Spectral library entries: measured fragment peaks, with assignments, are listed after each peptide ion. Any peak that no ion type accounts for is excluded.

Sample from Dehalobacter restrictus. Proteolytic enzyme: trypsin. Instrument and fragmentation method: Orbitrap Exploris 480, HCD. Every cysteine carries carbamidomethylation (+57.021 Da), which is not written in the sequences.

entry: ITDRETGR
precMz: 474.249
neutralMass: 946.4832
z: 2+
x: [112.087, 157.108, 158.092, 175.119, 187.144, 197.129, 203.103, 215.114, 215.139, 217.082, 231.098, 232.141, 301.156, 309.670, 312.156, 316.162, 333.188, 358.669, 367.183, 373.182, 408.700, 409.194, 417.707, 444.220, 458.272, 462.231, 465.243, 465.739, 469.240, 486.268, 587.315, 598.280, 601.305, 615.310, 716.331, 745.383, 755.363, 773.376, 817.379, 834.403]
h: [14, 2, 10, 31, 24, 2, 2, 3, 14, 2, 2, 6, 5, 94, 2, 2, 25, 3, 10, 4, 3, 7, 18, 7, 1, 19, 46, 38, 2, 8, 7, 2, 15, 12, 49, 6, 2, 18, 100, 2]
ann: ["imm. R-NH3", "y1-H2O", "y1-NH3", "y1", "a2", "b2-H2O", "int(ET-CO)", "y2-NH3", "b2", "int(TD)", "int(ET)", "y2", "y5-NH3++", "y5++", "b3-H2O", "y3-NH3", "y3", "y6-NH3++", "y6++", "int(TDR)", "y7-H2O++", "y7-NH3++", "y7++", "y4-H2O", "a4", "y4", "p-H2O++", "p-NH3++", "b4-NH3", "b4", "a5", "b5-NH3", "y5-NH3", "b5", "y6-NH3", "a7", "b7-H2O", "b7", "y7-NH3", "y7"]
Estimated confidence: confident

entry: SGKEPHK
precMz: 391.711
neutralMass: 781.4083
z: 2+
x: [110.071, 117.066, 129.102, 130.086, 145.061, 147.113, 255.145, 266.162, 273.156, 284.172, 310.680, 311.172, 318.658, 319.685, 339.191, 348.195, 363.214, 364.162, 381.224, 382.706, 384.188, 402.198, 492.257, 499.250, 510.267, 608.317, 618.296, 636.309, 638.360, 695.383]
h: [39, 10, 100, 30, 12, 34, 5, 13, 7, 21, 4, 5, 3, 9, 7, 19, 13, 6, 37, 16, 10, 24, 22, 4, 12, 9, 3, 16, 8, 9]
ann: ["imm. H", "a2", "y1-H2O", "y1-NH3", "b2", "y1", "b3-H2O", "y2-H2O", "b3", "y2", "y5-H2O++", "y5-NH3++", "b6++", "y5++", "y6-H2O++", "y6++", "y3-H2O", "int(EPH)", "y3", "p-H2O++", "b4-H2O", "b4", "y4-H2O", "b5", "y4", "a6", "b6-H2O", "b6", "y5", "y6"]
Estimated confidence: confident

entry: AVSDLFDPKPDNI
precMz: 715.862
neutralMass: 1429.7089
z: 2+
x: [120.081, 132.102, 143.118, 171.113, 185.092, 187.108, 203.066, 213.087, 226.155, 228.135, 229.119, 233.165, 246.145, 258.145, 261.160, 284.124, 298.140, 302.135, 316.150, 327.130, 341.182, 355.161, 373.172, 376.188, 438.234, 440.214, 458.225, 458.261, 463.218, 468.246, 486.256, 552.278, 569.295, 586.320, 665.363, 666.347, 683.372, 798.398, 927.464, 928.445, 945.472, 1173.584, 1260.611]
h: [10, 3, 72, 44, 2, 3, 5, 6, 43, 3, 11, 3, 5, 7, 3, 2, 4, 4, 16, 7, 9, 11, 14, 4, 6, 3, 57, 7, 3, 5, 6, 6, 3, 8, 4, 8, 100, 6, 2, 4, 14, 3, 9]
ann: ["imm. F", "y1", "a2", "b2", "int(DP-CO)", "int(VS)", "int(SD)", "int(DP)", "int(PK)", "y2-H2O", "y2-NH3", "int(LF-CO)", "y2", "b3", "int(LF)", "int(VSD-H2O)", "int(SDL-H2O)", "int(VSD)", "int(SDL)", "int(PDN)", "int(DPK)", "b4-H2O", "b4", "int(DLF)", "int(DPKP)", "y4-H2O", "y4", "a5", "int(SDLF)", "b5-H2O", "b5", "int(PKPDN)", "y5-NH3", "y5", "y6-H2O", "y6-NH3", "y6", "y7", "y8-H2O", "y8-NH3", "y8", "y10", "y11"]
Estimated confidence: confident

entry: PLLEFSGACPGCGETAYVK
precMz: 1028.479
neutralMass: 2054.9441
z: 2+
x: [120.081, 129.102, 130.087, 136.076, 147.113, 183.149, 199.181, 211.144, 215.140, 227.176, 235.109, 243.135, 246.182, 315.113, 324.228, 336.155, 356.219, 390.203, 409.246, 425.275, 435.261, 453.271, 480.283, 501.175, 572.343, 581.331, 600.340, 602.225, 621.276, 659.379, 669.362, 687.372, 710.374, 744.391, 767.398, 787.439, 815.438, 927.427, 975.459, 984.450, 1063.496, 1081.498, 1241.525, 1289.575, 1312.568, 1369.591, 1438.601, 1456.620, 1603.690, 1732.747, 1845.827]
h: [7, 9, 7, 16, 18, 69, 5, 100, 11, 8, 5, 17, 10, 5, 38, 5, 4, 9, 10, 13, 4, 53, 9, 19, 18, 20, 16, 5, 4, 4, 5, 8, 5, 4, 12, 6, 11, 4, 20, 10, 12, 100, 33, 4, 13, 31, 4, 36, 20, 8, 5]
ann: ["imm. F", "y1-H2O", "y1-NH3", "imm. Y", "y1", "a2", "int(LL-CO)", "b2", "int(LE-CO)", "int(LL)", "int(FS)", "int(LE)", "y2", "int(CPG)", "b3", "int(TAY)", "int(LLE)", "int(LEF)", "y3", "a4", "b4-H2O", "b4", "y4", "int(PGCGE)", "a5", "y5", "b5", "int(PGCGET)", "y11++", "a6", "b6-H2O", "b6", "y6", "b7", "y7", "a8", "b8", "y8", "b9", "y9", "y10-H2O", "y10", "y11", "b12", "y12", "y13", "y14-H2O", "y14", "y15", "y16", "y17"]
Estimated confidence: confident